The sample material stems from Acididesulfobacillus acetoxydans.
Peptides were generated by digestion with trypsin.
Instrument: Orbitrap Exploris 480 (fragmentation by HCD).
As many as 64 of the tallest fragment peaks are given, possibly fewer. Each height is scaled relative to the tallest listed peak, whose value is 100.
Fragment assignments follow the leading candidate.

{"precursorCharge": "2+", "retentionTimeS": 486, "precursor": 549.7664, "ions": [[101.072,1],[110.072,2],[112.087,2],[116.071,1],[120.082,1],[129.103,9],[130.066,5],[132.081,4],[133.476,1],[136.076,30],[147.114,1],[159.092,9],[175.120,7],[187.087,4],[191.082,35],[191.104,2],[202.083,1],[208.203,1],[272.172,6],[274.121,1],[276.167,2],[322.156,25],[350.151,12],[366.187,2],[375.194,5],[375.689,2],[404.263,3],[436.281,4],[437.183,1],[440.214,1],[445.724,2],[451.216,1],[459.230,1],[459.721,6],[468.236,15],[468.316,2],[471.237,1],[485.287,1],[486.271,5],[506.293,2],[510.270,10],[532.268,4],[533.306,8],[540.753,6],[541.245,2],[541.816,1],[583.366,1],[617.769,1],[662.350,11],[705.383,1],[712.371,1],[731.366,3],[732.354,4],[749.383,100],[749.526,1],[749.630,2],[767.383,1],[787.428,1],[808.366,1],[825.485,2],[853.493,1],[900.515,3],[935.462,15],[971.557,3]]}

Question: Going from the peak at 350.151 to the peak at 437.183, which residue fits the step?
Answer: The residue mass of serine (S) is 87.032, which matches the gap of 87.032.

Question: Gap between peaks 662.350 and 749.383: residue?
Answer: Gap: 87.033 | Match: serine (S) | Residue mass: 87.032

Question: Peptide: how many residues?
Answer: Number of residues: 8.

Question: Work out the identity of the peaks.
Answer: 175.120 y1 | 276.167 y2 | 404.263 y3 | 533.306 y4 | 662.350 y5 | 749.383 y6 | 375.194 y6^2 | 935.462 y7 | 468.236 y7^2 | 350.151 b2 | 437.183 b3 | 731.366 y6-H2O | 732.354 y6-NH3 | 366.187 y6-H2O^2 | 459.230 y7-H2O^2 | 459.721 y7-NH3^2 | 322.156 a2 | 274.121 internal-WS | 112.087 imm R-NH3 | 136.076 imm Y | 159.092 imm W

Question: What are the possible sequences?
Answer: {"YWSEEKTR": "confident, 99%"}

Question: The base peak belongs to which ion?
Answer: m/z 749.383 corresponds to y6, i.e. the last 6 residues (SEEKTR), charge 1+.

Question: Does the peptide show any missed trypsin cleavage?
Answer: 1 missed: after K6.

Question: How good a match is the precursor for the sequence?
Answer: Since the calculated m/z is 549.7644, the error works out to +3.7 ppm.

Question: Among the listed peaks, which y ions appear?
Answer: y1, y2, y3, y4, y5, y6 and y7.